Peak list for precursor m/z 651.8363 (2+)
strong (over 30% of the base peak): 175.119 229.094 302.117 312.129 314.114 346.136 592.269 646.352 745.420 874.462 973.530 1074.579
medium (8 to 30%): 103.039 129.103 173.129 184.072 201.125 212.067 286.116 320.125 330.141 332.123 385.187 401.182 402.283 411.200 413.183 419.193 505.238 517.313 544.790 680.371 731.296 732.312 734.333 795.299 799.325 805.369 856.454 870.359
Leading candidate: NNTVEVEDVKR
Estimated confidence: confident
Next best: none
Molecular formula: C53H91N17O21; Calculated mass: 1301.6575 Da; Mass error: +0.4 ppm; Cleavages seen: 8 of 10; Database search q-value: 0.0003; Protein's organism: Saccharomyces cerevisiae; Precursor neutral mass: 1301.658 Da
Peak assignments:
173.129 int. TV-CO
175.119 y1
201.125 int. TV
212.067 b2-NH3
229.094 b2
312.129 b3-H2O
330.141 b3
402.283 y3
411.200 b4-H2O
517.313 y4
646.352 y5
745.420 y6
856.454 y7-H2O
874.462 y7
973.530 y8
1074.579 y9

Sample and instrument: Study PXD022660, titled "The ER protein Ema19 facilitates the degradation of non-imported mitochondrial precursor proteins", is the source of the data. Organisms in this study: Chlamydomonas reinhardtii and Saccharomyces cerevisiae. Experimental condition: material: cell lysate; medium: full medium with 2% glucose; extract: GFP-Trap co-immunoprecipitation, on-bead tryptic digest. Digestion was done with trypsin. Mass spectrometer: Q Exactive HF. Fragment m/z values are singly charged equivalents where a charge could be assigned, and as recorded otherwise.